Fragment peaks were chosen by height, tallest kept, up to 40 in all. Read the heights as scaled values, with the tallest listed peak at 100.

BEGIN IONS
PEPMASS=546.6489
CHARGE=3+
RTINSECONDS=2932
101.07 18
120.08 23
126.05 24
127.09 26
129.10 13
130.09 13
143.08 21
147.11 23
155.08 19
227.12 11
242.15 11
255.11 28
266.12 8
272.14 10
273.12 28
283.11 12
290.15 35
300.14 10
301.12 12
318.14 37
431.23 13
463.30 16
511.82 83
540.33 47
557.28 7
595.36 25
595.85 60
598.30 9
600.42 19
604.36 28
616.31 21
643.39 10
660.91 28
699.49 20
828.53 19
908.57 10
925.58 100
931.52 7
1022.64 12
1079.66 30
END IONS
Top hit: [+42.0106]-QFIQGPPEVIRALK (confident)
PTMs: acetylation on the N-terminus
Monoisotopic mass: 1636.9301 Da
Precursor error: -3.2 ppm
Matched intensity: 85%
Cleavages seen: 9 of 13
Source protein: Ethylmalonyl-CoA decarboxylase (ECHDC1, Q9NTX5)
Organism: Homo sapiens
Order not shown by the fragments: Q1-F2, I10-L13
Interpreted peaks: {"y8+": 925.58, "y9++": 511.82, "y11-NH3++": 595.85, "y10++": 540.33, "b2+": 318.14, "a2+": 290.15, "y10+": 1079.66, "y11++": 604.36, "y12++": 660.91, "GP-CO internal": 127.09, "y11-H2O++": 595.36, "F immonium": 120.08, "y1+": 147.11, "a1+": 143.08, "b5+": 616.31, "y6+": 699.49, "y7+": 828.53, "GP internal": 155.08, "y5+": 600.42, "Q immonium": 101.07, "y8++": 463.30, "y1-H2O+": 129.10, "y1-NH3+": 130.09, "b3+": 431.23, "b2-NH3+": 301.12, "y9+": 1022.64, "IQ internal": 242.15, "y8-NH3+": 908.57, "b2-H2O+": 300.14, "b5-H2O+": 598.30}

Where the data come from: Species: Homo sapiens. The proteins had been digested by trypsin. Precursor fragmentation: HCD.